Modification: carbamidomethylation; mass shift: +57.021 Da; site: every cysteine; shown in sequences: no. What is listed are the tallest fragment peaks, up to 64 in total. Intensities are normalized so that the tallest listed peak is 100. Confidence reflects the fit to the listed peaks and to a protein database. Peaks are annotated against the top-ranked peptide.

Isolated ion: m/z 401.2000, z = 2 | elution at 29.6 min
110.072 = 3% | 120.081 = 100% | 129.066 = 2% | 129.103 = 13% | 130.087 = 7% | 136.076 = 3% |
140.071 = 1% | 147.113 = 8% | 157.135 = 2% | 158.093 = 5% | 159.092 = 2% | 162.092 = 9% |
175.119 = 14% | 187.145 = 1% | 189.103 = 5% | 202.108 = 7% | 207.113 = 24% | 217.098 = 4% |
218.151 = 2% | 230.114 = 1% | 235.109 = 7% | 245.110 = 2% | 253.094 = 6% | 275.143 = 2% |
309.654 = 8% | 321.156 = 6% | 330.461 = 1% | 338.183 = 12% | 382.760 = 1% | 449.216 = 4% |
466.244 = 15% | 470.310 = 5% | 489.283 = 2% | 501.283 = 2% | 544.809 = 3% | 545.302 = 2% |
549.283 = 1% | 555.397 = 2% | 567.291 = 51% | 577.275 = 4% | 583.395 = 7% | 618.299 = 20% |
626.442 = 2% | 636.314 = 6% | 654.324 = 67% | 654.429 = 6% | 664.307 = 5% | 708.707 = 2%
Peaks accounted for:
F immonium: 120.081
Y immonium: 136.076
y1-NH3: 158.093
y1: 175.119
a2: 207.113
b2-H2O: 217.098
internal-TQ: 230.114
b2: 235.109
y4-H2O 2+: 275.143
y2-NH3: 321.156
y2: 338.183
y3-NH3: 449.216
y3: 466.244
y4-H2O: 549.283
y4: 567.291
y5-H2O: 636.314
y5: 654.324
Suggested sequence: FSTQYR
Match probability: 0.99
PTMs: none; Chemical formula: C36H52N10O11; Theoretical neutral mass: 800.3817 Da; Error: +4.7 ppm; Share of listed intensity explained: 70%; Cleavages seen: 5 of 5; From protein: Ubiquitin recognition factor in ER-associated degradation protein 1 (UFD1, Q92890); Residues: 19-24; Neutral mass: 800.385 Da; Order not fixed by the main ion series: none

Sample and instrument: Organism: Homo sapiens. Proteolysis was carried out with trypsin. The method of fragmentation was HCD.